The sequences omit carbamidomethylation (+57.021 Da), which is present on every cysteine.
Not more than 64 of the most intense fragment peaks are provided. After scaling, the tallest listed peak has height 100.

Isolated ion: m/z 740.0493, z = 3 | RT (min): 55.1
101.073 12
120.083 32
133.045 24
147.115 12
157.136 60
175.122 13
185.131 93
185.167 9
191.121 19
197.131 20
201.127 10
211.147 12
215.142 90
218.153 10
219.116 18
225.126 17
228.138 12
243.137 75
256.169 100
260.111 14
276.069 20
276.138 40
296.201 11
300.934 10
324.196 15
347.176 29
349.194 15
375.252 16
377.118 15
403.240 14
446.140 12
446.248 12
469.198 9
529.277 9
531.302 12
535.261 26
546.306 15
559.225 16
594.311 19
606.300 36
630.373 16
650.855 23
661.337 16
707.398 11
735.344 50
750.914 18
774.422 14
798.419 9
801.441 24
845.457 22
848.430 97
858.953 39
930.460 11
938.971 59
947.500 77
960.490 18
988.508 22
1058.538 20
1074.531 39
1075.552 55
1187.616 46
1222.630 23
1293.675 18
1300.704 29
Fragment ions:
y1 +R: 175.122
y4 +ENK: 546.306
y5 +D: 661.337
y6 +L: 774.422
y7 +A: 845.457
y8 +D: 960.490
y9 +N: 1074.531
y10 +L: 1187.616
y10²⁺: 594.311
y11 +I: 1300.704
y11²⁺: 650.855
y12²⁺ +I: 707.398
y13²⁺ +S: 750.914
y14²⁺ +T: 801.441
y15²⁺ +D: 858.953
y16²⁺ +C: 938.971
y17²⁺ +V: 988.508
b2 +EL: 243.137
y4-NH3: 529.277
y16-NH3²⁺: 930.460
b2-H2O: 225.126
b3-H2O: 324.196
a2: 215.142
int CDT: 377.118
imm. C(cam): 133.045
Top candidate: ELVCDTSIILNDALDENKR (99%)
Mods: only the fixed ones; Theoretical neutral mass: 2217.0947 Da; From protein: Adenylosuccinate synthetase (purA, A0A1D2LGJ9); Position in protein: 198-216; Species: Brochothrix thermosphacta; Precursor neutral mass: 2217.126 Da; Order taken from the database: E1-L2, E16-K18
Likely co-fragmented peptide: ALAFQVIEAGEMAK, charge 2, m/z 739.40; its peaks: y1 147.115, b2 185.131, y2 218.153, b3 256.169, y3 349.194, b4 403.240, b5 531.302, y5 535.261, y6 606.300, b6 630.373, y7 735.344, y8 848.430, y9 947.500, y11 1222.630, y12 1293.675

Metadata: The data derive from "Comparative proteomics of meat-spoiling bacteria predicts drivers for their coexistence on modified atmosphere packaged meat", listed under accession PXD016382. Cleavage enzyme: trypsin. Data were collected with HCD fragmentation on Q Exactive HF-X.